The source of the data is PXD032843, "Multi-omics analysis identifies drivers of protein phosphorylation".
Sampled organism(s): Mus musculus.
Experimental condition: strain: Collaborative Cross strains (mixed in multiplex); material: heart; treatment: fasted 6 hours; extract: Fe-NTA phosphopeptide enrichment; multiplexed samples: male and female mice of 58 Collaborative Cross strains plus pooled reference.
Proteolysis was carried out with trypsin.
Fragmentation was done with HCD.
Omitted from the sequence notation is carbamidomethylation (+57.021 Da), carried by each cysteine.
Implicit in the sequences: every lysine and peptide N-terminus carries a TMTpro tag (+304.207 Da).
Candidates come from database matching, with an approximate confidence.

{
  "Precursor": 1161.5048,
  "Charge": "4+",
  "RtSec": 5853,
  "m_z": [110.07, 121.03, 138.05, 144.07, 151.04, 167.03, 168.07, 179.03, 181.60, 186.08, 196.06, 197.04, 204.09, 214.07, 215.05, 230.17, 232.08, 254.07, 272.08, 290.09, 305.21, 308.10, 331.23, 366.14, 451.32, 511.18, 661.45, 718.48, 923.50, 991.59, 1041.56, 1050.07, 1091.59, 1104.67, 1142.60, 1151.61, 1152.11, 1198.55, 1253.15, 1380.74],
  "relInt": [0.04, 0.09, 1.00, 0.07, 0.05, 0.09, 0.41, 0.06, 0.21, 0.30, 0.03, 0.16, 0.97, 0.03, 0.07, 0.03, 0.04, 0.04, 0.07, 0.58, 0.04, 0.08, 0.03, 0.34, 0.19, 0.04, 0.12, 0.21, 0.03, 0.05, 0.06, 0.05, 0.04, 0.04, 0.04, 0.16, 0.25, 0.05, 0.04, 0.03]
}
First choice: N[Glycan:HexNAc4Hex5NeuGc3]STLCDLCIGPLK, strong, 90%
Formula: C173[13C]14H310N26[15N]4O99S2 | Calculated monoisotopic mass: 4641.9938 Da | Error: -0.8 ppm | Matched intensity: 79% | Bonds covered: 5 of 12 | Measured neutral mass: 4641.990 Da | Order not fixed by the main ion series: N1-D6, C8-I9, P11-L12
Matched peaks:
- ox HexNAc fragment, 138.05
- ox HexNAc fragment, 144.07
- ox HexNAc-2H2O, 168.07
- ox HexNAc-H2O, 186.08
- ox HexNAc, 204.09
- ox NeuGc-H2O, 290.09
- cleaved tag, 305.21
- ox NeuGc, 308.10
- y_3++, 331.23
- ox HexHexNAc, 366.14
- y_1, 451.32
- y_3, 661.45
- y_4, 718.48
- y_6, 991.59
- Y0++, 1050.07
- y_7, 1104.67
- Y1++, 1151.61
- Y1++ iso1, 1152.11
- Y2++, 1253.15